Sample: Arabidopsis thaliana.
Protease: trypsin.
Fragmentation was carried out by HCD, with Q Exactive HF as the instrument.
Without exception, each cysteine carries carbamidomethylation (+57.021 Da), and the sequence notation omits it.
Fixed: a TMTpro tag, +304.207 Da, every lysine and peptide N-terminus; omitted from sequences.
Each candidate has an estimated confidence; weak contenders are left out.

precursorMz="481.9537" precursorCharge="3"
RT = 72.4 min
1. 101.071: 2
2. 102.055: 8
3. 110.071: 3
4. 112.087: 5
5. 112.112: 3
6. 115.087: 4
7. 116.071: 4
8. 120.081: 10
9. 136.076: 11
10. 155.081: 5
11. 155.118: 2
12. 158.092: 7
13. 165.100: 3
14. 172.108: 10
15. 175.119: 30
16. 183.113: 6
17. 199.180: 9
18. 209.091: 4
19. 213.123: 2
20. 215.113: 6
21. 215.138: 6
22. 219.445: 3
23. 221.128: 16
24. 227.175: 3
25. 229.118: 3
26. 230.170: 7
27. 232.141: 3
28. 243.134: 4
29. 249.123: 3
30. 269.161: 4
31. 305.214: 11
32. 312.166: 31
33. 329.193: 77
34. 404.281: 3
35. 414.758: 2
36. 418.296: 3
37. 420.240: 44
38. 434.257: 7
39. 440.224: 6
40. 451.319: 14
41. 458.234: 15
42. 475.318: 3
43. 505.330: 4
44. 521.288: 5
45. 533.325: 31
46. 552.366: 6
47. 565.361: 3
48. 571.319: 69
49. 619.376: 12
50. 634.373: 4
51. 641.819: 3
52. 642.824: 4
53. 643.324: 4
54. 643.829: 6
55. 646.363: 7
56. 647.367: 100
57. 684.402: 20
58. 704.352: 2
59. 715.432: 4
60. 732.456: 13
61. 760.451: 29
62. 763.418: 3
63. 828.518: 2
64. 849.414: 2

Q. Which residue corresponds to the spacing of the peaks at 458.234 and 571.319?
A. Gap: 113.085 | Match: leucine or isoleucine (L/I) | Residue mass: 113.084

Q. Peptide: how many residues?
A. 10 residues in total.

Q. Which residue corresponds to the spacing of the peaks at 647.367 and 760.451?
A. It works out to 113.084, which fits leucine or isoleucine (L/I) (residue mass 113.084).

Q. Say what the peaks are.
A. y1 (175.12), y2 (232.14), y3 (329.19), y3^2 (165.10), y4 (458.23), y5 (571.32), y6 (684.40), b1 (420.24), b2 (533.33), b3 (647.37), b4 (760.45), y1-NH3 (158.09), y2-NH3 (215.11), y3-NH3 (312.17), y4-H2O (440.22), a2 (505.33), a3 (619.38), a4 (732.46), int. PG (155.08), int. LI-CO (199.18), int. IE-CO (215.14), int. LI (227.18), int. IE (243.13), imm(E) (102.06), imm(R-NH3) (112.09), tag ion (305.21)

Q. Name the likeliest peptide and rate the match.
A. DLNLIIEPGR
Confidence in the match: 0.99
Alternative assignments: none

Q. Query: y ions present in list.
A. y1, y2, y3, y4, y5 and y6.

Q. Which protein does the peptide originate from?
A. Diaminopimelate decarboxylase 1, chloroplastic (LYSA1, Q949X7), residues 334 to 343 (shared; other genes: 4).

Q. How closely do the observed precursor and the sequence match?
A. m/z (calc) = 481.9545; error = -1.7 ppm.